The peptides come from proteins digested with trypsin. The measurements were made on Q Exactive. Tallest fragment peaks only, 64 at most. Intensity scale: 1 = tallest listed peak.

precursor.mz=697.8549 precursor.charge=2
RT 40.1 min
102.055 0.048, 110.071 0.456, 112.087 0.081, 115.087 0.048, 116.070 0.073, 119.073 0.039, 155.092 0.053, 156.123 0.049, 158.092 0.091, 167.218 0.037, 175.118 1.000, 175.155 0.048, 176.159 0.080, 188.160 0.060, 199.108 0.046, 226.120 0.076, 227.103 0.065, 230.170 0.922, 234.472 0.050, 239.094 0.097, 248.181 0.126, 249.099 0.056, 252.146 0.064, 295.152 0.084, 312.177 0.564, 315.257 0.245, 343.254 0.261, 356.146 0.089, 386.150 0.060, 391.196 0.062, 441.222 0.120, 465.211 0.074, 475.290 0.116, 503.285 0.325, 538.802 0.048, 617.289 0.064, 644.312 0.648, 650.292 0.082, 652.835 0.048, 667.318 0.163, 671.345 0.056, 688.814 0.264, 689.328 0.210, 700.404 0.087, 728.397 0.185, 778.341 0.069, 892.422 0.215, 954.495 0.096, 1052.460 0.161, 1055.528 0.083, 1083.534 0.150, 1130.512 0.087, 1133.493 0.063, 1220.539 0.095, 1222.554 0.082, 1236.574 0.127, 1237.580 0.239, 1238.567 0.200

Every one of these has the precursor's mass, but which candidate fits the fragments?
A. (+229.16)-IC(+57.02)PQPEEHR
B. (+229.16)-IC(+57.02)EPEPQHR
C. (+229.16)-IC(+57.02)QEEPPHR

A; (+229.16)-IC(+57.02)PQPEEHR.

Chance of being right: 0.99
Fragment matches: 175.118 (y_1) | 230.170 (intact tag) | 312.177 (y_2) | 110.071 (imm. H) | 503.285 (b_2) | 343.254 (b_1) | 315.257 (a_1) | 892.422 (y_7) | 728.397 (b_4) | 667.318 (y_5) | 1052.460 (y_8) | 1083.534 (b_7) | 441.222 (y_3) | 475.290 (a_2) | 954.495 (b_6) | 158.092 (y_1-NH3) | 356.146 (int. PEE) | 700.404 (a_4) | 295.152 (y_2-NH3) | 650.292 (y_5-NH3) | 112.087 (imm. R-NH3) | 226.120 (int. PQ) | 778.341 (y_6-NH3) | 227.103 (int. PE) | 386.150 (int. C(+57.02)PQ) | 102.055 (imm. E) | 199.108 (int. PE-CO)